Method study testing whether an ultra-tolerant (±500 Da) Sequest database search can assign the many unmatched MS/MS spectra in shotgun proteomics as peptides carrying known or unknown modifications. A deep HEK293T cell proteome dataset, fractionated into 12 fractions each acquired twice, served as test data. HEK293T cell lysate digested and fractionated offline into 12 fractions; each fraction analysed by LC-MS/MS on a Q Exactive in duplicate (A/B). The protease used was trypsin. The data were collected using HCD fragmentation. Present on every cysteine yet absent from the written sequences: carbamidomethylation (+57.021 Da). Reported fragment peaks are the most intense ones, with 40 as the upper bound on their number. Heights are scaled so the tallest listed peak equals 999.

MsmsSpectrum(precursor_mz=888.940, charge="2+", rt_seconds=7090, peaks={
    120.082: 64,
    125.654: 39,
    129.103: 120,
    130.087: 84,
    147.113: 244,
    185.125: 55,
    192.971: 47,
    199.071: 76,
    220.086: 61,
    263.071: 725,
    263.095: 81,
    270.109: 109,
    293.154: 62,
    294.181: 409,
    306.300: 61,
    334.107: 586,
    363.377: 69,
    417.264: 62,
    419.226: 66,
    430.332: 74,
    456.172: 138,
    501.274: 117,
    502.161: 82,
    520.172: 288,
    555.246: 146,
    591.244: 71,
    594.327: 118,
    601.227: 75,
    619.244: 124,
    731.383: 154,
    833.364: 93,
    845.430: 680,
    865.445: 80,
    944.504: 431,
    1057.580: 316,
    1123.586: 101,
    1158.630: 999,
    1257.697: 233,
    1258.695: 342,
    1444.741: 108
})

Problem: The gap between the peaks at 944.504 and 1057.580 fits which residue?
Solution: Observed 113.076, residue mass 113.084, matched to leucine or isoleucine (L/I).

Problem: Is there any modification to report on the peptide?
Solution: Yes. Present: oxidation on M1.

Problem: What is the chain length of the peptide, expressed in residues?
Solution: A total of 16 residues.

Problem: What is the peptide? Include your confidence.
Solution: M[Oxidation]DAGEVTLVNHNSVFK (0.90)

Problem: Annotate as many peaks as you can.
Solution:
mz,ion
120.082,immonium F
129.103,y1-18
130.087,y1-17
147.113,y1
199.071,b2-64
263.071,b2
270.109,b3-64
294.181,y2
334.107,b3
456.172,b5-64
502.161,b5-18
520.172,b5
555.246,b6-64
591.244,a6
594.327,y5
601.227,b6-18
619.244,b6
731.383,y6
833.364,b8
845.430,y7
944.504,y8
1057.580,y9
1158.630,y10
1257.697,y11
1258.695,y11 13C

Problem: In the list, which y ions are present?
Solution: y1, y2, y5, y6, y7, y8, y9, y10 and y11.

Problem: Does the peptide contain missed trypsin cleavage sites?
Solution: Zero missed sites.

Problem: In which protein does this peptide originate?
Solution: Sentrin-specific protease 1 (SENP1, Q9P0U3), residues 10 to 25.

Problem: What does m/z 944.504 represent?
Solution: m/z 944.504: y8, the last 8 residues (VNHNSVFK), charge 1+.